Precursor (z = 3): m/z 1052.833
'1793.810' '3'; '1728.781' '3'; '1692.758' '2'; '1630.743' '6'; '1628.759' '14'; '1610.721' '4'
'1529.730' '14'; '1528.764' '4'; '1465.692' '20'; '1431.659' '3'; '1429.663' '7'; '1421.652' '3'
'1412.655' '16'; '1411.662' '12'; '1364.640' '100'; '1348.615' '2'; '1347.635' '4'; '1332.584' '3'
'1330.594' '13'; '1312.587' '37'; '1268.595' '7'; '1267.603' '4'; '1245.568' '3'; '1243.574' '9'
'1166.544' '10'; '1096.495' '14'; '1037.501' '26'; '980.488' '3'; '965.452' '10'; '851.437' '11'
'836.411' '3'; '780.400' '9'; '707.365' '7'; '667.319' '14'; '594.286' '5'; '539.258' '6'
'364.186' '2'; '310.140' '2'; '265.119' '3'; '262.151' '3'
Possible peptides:
1) LLDDHIEEMFSVVYTPTEGEAIQNYSR	firm
Formula: C139H210N34O48S | Calculated mass: 3155.4757 Da | Intensity explained: 88% | Protein match: Malic enzyme (SMACR_00563, A0A8S9A138) | Species: Sordaria macrospora | Observed mass: 3155.477 Da
Annotated peaks:
'1793.810' '3' "?"; '1728.781' '3' "?"; '1692.758' '2' "?"; '1630.743' '6' "?"; '1628.759' '14' "y(14)"; '1610.721' '4' "y(14)-H2O"
'1529.730' '14' "?"; '1528.764' '4' "b(13)"; '1465.692' '20' "y(13)"; '1431.659' '3' "?"; '1429.663' '7' "b(12)"; '1421.652' '3' "?"
'1412.655' '16' "b(12)-H2O isotope"; '1411.662' '12' "b(12)-H2O"; '1364.640' '100' "y(12)"; '1348.615' '2' "?"; '1347.635' '4' "y(12)-NH3"; '1332.584' '3' "?"
'1330.594' '13' "b(11)"; '1312.587' '37' "b(11)-H2O"; '1268.595' '7' "?"; '1267.603' '4' "y(11)"; '1245.568' '3' "b(22)++"; '1243.574' '9' "b(10)"
'1166.544' '10' "y(10)"; '1096.495' '14' "b(9)"; '1037.501' '26' "y(9)"; '980.488' '3' "y(8)"; '965.452' '10' "b(8)"; '851.437' '11' "y(7)"
'836.411' '3' "b(7)"; '780.400' '9' "y(6)"; '707.365' '7' "b(6)"; '667.319' '14' "y(5)"; '594.286' '5' "b(5)"; '539.258' '6' "y(4)"
'364.186' '2' "int. VYT"; '310.140' '2' "?"; '265.119' '3' "int. YT"; '262.151' '3' "y(2)"

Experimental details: Species of origin: Sordaria macrospora. Sample conditions: strain: R19027 (wild type); genotype: wild type; genome: PRJNA391581; material: mycelium; time: 7 days; medium: BMM liquid medium; method: trypsin digestion, pH 8. Digestion enzyme: trypsin.